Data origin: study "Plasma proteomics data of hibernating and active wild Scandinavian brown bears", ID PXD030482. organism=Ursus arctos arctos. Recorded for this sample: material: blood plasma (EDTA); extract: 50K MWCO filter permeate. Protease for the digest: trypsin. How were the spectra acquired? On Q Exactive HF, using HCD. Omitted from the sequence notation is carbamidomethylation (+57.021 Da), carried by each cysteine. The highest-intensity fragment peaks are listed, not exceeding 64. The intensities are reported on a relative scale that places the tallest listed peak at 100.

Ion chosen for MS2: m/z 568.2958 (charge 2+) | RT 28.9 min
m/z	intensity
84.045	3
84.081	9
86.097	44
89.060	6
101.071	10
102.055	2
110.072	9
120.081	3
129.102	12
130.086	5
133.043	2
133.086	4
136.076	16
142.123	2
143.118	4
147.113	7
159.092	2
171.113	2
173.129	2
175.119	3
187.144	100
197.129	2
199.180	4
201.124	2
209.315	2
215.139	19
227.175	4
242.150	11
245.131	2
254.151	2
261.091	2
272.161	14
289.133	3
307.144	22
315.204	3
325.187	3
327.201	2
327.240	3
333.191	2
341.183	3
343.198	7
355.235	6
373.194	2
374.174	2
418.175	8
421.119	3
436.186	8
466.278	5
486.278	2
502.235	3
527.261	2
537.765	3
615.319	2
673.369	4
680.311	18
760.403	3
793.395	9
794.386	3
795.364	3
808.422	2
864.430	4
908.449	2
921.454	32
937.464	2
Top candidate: TLGAIIMECK [0.99]
Bonds covered: 7 of 9
Stretches of unproven order: T1-L2, I6-M7
Assigned peaks: 84.045 E-H2O immonium, 84.081 K-NH3 immonium, 86.097 L/I immonium, 102.055 E immonium, 129.102 y1-H2O, 130.086 y1-NH3, 133.043 C(cam) immonium, 143.118 int(LG-CO), 147.113 y1, 171.113 int(LG), 187.144 a2, 197.129 b2-H2O, 199.180 int(II-CO), 215.139 b2, 227.175 int(II), 242.150 int(LGA), 245.131 int(IM), 254.151 b3-H2O, 261.091 int(ME), 272.161 b3, 289.133 y2-H2O, 307.144 y2, 315.204 a4, 325.187 b4-H2O, 343.198 b4, 355.235 int(LGAI), 374.174 int(IME), 418.175 y3-H2O, 421.119 int(MEC), 436.186 y3, 680.311 y5, 793.395 y6, 864.430 y7, 921.454 y8